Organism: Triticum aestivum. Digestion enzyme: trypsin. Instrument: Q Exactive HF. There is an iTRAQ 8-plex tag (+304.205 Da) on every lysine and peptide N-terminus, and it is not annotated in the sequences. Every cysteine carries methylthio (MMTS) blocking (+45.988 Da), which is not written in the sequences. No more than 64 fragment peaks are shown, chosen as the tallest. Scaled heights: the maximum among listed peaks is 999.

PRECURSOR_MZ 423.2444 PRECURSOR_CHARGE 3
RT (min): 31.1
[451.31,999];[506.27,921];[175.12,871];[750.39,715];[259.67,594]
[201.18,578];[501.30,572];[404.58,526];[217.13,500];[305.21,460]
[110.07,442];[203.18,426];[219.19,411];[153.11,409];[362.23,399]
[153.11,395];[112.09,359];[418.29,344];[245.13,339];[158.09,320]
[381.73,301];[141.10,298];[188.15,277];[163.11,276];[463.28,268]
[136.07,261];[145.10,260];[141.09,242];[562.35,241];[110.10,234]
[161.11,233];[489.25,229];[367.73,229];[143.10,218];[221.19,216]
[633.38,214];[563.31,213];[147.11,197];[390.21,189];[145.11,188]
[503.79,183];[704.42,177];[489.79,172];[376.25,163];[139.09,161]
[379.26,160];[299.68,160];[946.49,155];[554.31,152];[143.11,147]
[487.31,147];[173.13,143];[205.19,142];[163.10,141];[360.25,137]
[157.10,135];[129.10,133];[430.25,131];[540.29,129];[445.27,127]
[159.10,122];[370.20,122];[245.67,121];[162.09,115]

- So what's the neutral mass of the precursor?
  By the relation M = (m/z − 1.00728) × 3, M is 1266.711 Da.

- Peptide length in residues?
  Peptide length = 8 residues.

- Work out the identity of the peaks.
  112.09: imm. R-NH3
158.09: y1-NH3
175.12: y1
245.13: y2-NH3
259.67: b2++
299.68: b3-NH3++
305.21: whole tag
362.23: b1
381.73: b4++
430.25: b5++
489.25: y4-NH3
501.30: b2-NH3
503.79: b6++
506.27: y4
750.39: y6

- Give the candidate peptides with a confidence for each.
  {"GRPFPFSR": 0.99}